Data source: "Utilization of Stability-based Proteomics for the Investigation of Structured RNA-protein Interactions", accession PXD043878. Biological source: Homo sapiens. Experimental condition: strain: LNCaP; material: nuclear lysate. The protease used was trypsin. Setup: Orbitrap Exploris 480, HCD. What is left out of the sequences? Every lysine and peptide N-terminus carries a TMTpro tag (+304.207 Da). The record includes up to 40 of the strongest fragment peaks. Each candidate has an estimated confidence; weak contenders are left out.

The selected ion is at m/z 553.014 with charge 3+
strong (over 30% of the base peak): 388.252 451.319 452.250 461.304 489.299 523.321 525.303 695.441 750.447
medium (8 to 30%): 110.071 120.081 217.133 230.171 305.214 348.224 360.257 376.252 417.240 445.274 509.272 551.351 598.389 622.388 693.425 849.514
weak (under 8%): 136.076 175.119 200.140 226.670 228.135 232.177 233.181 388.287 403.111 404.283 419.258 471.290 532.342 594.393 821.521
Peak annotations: 451.319: y1, 598.389: y2, 695.441: y3, 348.224: y3²⁺, 376.252: b1, 523.321: b2, 622.388: b3, 693.425: b4, 750.447: b5, 849.514: b6, 594.393: a3, 821.521: a6, 228.135: internal VAG, 120.081: Imm-F, 305.214: intact tag
First choice: AFVAGVLPFK
P(correct): 99%
Other contenders: none
PTMs: only the fixed ones; Formula: C69[13C]14H131N13[15N]4O17; Monoisotopic mass: 1656.0260 Da; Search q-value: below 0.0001; Source protein: RNA 3'-terminal phosphate cyclase (RTCA, O00442); Neutral mass: 1656.020 Da; Residues the ladder does not order: none